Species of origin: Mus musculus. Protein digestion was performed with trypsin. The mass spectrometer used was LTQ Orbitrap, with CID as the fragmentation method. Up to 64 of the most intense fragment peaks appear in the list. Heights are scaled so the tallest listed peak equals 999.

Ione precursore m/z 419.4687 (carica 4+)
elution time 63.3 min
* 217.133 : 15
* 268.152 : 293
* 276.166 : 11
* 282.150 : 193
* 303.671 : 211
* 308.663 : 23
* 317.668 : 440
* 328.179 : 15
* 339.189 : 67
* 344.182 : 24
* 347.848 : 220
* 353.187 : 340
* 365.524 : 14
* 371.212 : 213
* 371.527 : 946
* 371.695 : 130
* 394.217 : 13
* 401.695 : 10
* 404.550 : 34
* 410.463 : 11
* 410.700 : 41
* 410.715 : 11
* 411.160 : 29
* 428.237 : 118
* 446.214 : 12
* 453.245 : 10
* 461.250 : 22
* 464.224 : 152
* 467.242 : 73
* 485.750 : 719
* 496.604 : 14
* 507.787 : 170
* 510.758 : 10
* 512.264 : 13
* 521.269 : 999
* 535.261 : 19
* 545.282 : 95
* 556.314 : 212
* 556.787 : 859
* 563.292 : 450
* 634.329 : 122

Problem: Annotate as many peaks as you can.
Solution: {"y2 +TR": 276.166, "y5^2 +HIE": 328.179, "y6^2 +S": 371.695, "y7^2 +L": 428.237, "y8^2 +D": 485.750, "y9^2 +A": 521.269, "y9^3": 347.848, "y10^2 +A": 556.787, "y10^3": 371.527, "y11^3 +V": 404.550, "b5": 464.224, "b6 +V": 563.292, "b6^2": 282.150, "b7 +A": 634.329, "b7^2": 317.668, "b8^2 +A": 353.187, "b9^2 +D": 410.700, "b10^2 +L": 467.242, "b11^2 +S": 510.758, "y9-H2O^2": 512.264, "b5-H2O": 446.214, "b6-H2O": 545.282, "b7-H2O^2": 308.663, "b8-H2O^2": 344.182, "b9-H2O^2": 401.695}

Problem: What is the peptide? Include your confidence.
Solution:
- AHTPGVAADLSHIETR [99%]

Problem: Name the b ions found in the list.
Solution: b5, b6, b7, b8, b9, b10 and b11.